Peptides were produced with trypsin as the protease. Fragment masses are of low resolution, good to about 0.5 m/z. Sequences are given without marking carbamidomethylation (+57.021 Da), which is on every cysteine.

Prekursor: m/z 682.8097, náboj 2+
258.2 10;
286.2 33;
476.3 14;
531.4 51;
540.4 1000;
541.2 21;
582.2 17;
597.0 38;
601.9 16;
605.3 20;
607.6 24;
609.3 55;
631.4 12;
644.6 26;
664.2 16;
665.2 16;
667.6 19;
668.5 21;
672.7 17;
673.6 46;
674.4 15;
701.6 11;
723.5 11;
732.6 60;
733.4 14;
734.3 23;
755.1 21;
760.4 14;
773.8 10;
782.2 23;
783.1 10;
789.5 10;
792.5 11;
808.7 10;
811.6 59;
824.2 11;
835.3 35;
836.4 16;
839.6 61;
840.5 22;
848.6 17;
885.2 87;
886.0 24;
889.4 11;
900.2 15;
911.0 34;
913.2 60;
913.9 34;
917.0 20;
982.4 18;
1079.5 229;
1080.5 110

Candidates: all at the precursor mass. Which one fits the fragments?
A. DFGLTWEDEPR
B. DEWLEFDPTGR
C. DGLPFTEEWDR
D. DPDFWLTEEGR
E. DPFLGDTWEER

C fits best. Matched fragment ions of the b and y series: 0 for A, 1 for B, 12 for C, 0 for D and 1 for E.

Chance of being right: 0.99
Ions assigned:
286.2 b3
540.4 y8^2
597.0 y9^2
734.3 y5
835.3 y6
836.4 y6+i
1079.5 y8
1080.5 y8+i